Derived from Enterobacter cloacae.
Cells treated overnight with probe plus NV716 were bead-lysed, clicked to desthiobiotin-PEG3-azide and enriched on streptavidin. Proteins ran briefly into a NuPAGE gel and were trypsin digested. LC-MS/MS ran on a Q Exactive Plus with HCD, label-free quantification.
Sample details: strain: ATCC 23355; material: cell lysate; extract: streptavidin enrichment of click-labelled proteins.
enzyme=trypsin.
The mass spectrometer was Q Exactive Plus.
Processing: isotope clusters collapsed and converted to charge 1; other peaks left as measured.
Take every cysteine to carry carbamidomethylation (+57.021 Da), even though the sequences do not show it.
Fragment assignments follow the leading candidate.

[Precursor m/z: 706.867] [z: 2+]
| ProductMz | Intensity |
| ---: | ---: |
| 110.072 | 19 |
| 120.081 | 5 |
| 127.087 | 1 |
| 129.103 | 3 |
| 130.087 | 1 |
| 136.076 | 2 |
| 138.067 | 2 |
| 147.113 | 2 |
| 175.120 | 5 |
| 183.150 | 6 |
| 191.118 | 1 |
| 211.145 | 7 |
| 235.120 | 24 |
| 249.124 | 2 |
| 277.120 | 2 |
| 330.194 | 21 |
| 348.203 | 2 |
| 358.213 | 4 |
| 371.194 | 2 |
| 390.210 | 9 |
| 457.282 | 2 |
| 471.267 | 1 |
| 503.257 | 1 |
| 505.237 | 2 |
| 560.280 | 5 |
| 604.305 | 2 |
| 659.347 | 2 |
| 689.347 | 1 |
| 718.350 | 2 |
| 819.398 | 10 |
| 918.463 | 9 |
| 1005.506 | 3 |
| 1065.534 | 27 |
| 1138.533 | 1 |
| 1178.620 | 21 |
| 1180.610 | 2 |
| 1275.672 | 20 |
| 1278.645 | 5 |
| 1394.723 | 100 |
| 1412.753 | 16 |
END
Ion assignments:
175.120 → y(1) +R
390.210 → y(3) +NT
505.237 → y(4) +D
604.305 → y(5) +V
718.350 → y(6) +N
819.398 → y(7) +T
918.463 → y(8) +V
1065.534 → y(9) +F
1178.620 → y(10) +L
1275.672 → y(11) +P
235.120 → b(2) +HP
348.203 → b(3) +L
330.194 → b(3)-18
503.257 → b(9)-18^2
560.280 → b(10)-18^2
183.150 → PL-28 internal
211.145 → PL internal
358.213 → PLF internal
457.282 → PLFV internal
110.072 → imm(H)
120.081 → imm(F)
Leading candidate: HPLFVTNVDNTR
ID confidence: firm, 99%
Alternatives: none close
PTMs: none
Chemical formula: C62H97N19O19
Explained intensity: 58%
Backbone bonds with an ion: 10 of 11
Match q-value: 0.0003
Stretches of unproven order: N10-T11